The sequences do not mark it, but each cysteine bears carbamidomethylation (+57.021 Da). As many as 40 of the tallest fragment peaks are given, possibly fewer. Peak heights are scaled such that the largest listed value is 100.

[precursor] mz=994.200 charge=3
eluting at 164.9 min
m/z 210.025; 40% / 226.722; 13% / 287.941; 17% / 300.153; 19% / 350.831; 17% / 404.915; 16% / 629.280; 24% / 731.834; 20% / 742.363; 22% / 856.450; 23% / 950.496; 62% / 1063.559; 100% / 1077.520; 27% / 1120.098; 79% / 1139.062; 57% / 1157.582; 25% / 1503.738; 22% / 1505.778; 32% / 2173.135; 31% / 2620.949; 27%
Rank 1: LADEEAILGGISSGANVVAAVELASRPENK [possible]
Precursor neutral mass: 2979.578 Da
Fragment ions: 1063.559: y22 2+ | 1120.098: y23 2+ | 300.153: b3 | 629.280: b6 | 742.363: b7

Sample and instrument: The biological material was derived from Caenorhabditis elegans. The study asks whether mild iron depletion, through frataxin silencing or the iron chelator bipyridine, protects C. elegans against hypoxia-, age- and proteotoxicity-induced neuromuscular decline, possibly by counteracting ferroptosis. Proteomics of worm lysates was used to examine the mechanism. Conditions of this sample: material: whole worms; extract: tryptic digest of worm lysate. The enzyme used for digestion was trypsin. The mass spectrometer used for acquisition was Q Exactive.